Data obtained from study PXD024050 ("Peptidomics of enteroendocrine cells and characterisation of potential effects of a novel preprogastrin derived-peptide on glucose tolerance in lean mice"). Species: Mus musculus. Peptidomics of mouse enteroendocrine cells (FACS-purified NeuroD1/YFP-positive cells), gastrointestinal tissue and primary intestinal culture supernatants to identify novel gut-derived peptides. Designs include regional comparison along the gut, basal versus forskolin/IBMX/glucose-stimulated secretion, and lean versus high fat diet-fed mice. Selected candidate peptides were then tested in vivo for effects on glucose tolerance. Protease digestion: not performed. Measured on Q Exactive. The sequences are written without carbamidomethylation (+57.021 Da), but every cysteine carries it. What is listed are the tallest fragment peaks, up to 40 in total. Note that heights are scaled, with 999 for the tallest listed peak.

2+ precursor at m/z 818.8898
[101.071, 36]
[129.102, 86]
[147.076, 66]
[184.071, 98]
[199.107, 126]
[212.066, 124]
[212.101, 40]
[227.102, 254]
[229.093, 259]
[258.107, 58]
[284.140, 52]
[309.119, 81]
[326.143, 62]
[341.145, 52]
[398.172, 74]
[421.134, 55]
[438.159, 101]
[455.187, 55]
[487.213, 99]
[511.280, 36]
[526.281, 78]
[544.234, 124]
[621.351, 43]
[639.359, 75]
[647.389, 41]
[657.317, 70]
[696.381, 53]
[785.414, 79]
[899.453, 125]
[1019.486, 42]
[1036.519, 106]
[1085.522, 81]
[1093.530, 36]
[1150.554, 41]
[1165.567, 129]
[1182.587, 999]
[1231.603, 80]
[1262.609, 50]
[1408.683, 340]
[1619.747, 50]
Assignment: NNPEPWNKLGPNEQ (confidence 99%)
Modifications: none
Formula: C71H105N21O24
Bond coverage: 10 of 13
From protein: Cytochrome c oxidase subunit NDUFA4 (Ndufa4, Q62425)
Position in protein: 49-62
Taxon: Mus musculus
Residues the ladder does not order: P11-E13
Fragment ions: 101.071 imm. Q; 147.076 y1; 199.107 internal PE-28; 212.066 b2-17; 212.101 internal NP; 227.102 internal PE; 229.093 b2; 258.107 y2-18; 284.140 internal PW; 309.119 b3-17; 326.143 b3; 341.145 internal NPE; 438.159 b4-17; 455.187 b4; 487.213 y4; 544.234 y5; 639.359 internal PWNKL; 657.317 y6; 696.381 internal PWNKLG; 785.414 y7; 899.453 y8; 1085.522 y9; 1093.530 b9; 1150.554 b10; 1165.567 y10-17; 1182.587 y10; 1408.683 y12